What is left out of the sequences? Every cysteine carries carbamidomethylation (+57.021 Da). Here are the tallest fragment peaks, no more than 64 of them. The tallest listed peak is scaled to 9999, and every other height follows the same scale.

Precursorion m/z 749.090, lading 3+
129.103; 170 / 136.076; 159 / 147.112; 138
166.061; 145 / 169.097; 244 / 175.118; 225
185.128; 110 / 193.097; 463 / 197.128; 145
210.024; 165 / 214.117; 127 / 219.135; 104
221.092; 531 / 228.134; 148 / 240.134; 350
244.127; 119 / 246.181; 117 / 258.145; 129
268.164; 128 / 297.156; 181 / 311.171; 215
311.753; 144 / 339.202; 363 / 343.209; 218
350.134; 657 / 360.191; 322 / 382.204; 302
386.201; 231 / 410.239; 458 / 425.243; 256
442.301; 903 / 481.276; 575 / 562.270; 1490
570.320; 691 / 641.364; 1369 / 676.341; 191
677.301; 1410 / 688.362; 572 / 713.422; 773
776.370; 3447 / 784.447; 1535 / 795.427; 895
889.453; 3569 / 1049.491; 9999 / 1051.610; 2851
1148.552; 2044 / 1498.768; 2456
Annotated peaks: 129.10 -> y(1)-H2O, 147.11 -> y(1), 185.13 -> b(2), 214.12 -> internal-AAA, 240.13 -> internal-APA, 244.13 -> internal-ATA, 246.18 -> y(2), 268.16 -> internal-PAV, 311.17 -> internal-APAA, 339.20 -> b(4)-H2O, 410.24 -> b(5)-H2O, 442.30 -> y(4), 481.28 -> b(6)-H2O, 570.32 -> b(7), 641.36 -> b(8), 713.42 -> y(7), 784.45 -> y(8), 795.43 -> b(10)-H2O, 1051.61 -> y(11)
Proposed peptide: ALATAAAAATAPAAAPAVAAAEPVVK, fairly confident
Elemental formula: C100H169N27O31
Cleavages seen: 9 of 25
Species: Chlamydomonas reinhardtii
Another precursor seems to contribute: GYEVCIVDNLCR [z=2] - 175.12 -> y(1), 221.09 -> b(2), 350.13 -> b(3), 677.30 -> y(5), 776.37 -> y(6), 889.45 -> y(7), 1049.49 -> y(8), 1148.55 -> y(9)

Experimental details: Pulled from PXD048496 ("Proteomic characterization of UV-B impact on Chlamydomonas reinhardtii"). Taxonomy: Chlamydomonas reinhardtii. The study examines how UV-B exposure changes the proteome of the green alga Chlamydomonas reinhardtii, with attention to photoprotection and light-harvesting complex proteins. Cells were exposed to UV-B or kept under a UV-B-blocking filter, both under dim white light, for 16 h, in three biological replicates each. Sample conditions: material: cells, membrane-enriched pellet; treatment: UV-B; time: 16 h; medium: High Salt Medium. Peptides were produced with trypsin as the protease. Spectra were acquired on Q Exactive HF.